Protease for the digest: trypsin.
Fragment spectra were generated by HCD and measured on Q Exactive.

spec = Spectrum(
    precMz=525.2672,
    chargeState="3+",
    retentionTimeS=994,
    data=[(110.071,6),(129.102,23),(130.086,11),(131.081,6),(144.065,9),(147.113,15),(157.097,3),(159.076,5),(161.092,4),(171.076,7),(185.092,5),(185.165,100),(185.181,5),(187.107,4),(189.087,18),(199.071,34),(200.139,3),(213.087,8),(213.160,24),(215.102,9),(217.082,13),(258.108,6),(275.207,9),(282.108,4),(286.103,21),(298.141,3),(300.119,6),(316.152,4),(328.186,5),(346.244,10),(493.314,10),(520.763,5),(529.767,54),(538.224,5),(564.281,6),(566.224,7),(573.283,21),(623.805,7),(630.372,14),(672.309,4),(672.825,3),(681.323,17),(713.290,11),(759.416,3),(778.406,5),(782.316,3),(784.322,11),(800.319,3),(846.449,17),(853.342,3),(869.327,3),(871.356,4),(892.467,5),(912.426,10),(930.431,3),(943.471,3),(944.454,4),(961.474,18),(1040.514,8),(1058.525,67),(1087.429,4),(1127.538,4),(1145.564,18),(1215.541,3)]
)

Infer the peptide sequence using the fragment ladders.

Neutral precursor mass: 1572.780 Da, from m/z 525.2672 at charge 3+.

The y ladder begins at 19.018 (water plus a proton) and is read from the C-terminus:
y1 147.113: +128.095 = K
y2 275.207: +128.094 = K
y3 346.244: +71.037 = A
y4 493.314: +147.070 = F
y5 630.372: +137.058 = H
y6 759.416: +129.044 = E
y7 846.449: +87.033 = S
y8 961.474: +115.025 = D
y9 1058.525: +97.051 = P
y10 1145.564: +87.039 = S
Beyond the last y ion, up to the whole peptide (MH+): 428.22 = residues left unassigned

b ladder from the N-terminus, baseline proton = 1.007:
b2 213.160: +212.153 = a gap (could be L/I + V, in either order)
b3 328.186: +115.026 = D

b 328.186 plus y 1145.564 differs from the neutral mass plus two protons by 101.04 = T

Combined: [212.153]DTSPDSEHFAKK. These steps give only the mass of each gap.

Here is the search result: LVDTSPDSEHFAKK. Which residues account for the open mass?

The gap of 212.153 is LV, calculated 212.152.
Its calculated mass is 1572.778 Da, and the precursor gives 1572.780.

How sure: 99%
Fragment annotation: H immonium = 110.071, y(1)-H2O = 129.102, y(1)-NH3 = 130.086, y(1) = 147.113, internal-SP-CO = 157.097, internal-TS-CO = 161.092, internal-TS-H2O = 171.076, internal-SP = 185.092, a(2) = 185.165, internal-VD-CO = 187.107, internal-TS = 189.087, internal-DT-H2O = 199.071, internal-AK = 200.139, internal-PD = 213.087, b(2) = 213.160, internal-VD = 215.102, internal-DT = 217.082, y(2) = 275.207, internal-SPD-H2O = 282.108, internal-VDT-H2O = 298.141, internal-SPD = 300.119, internal-VDT = 316.152, b(3) = 328.186, y(3) = 346.244, y(4) = 493.314, y(9)-H2O^2+ = 520.763, y(9)^2+ = 529.767, y(10)-H2O^2+ = 564.281, internal-PDSEH = 566.224, y(10)^2+ = 573.283, y(11)^2+ = 623.805, y(5) = 630.372, y(12)-H2O^2+ = 672.309, y(12)^2+ = 681.323, internal-PDSEHF = 713.290, y(6) = 759.416, y(7) = 846.449, y(8)-H2O = 943.471, y(8)-NH3 = 944.454, y(8) = 961.474, y(9)-H2O = 1040.514, y(9) = 1058.525, y(10)-H2O = 1127.538, y(10) = 1145.564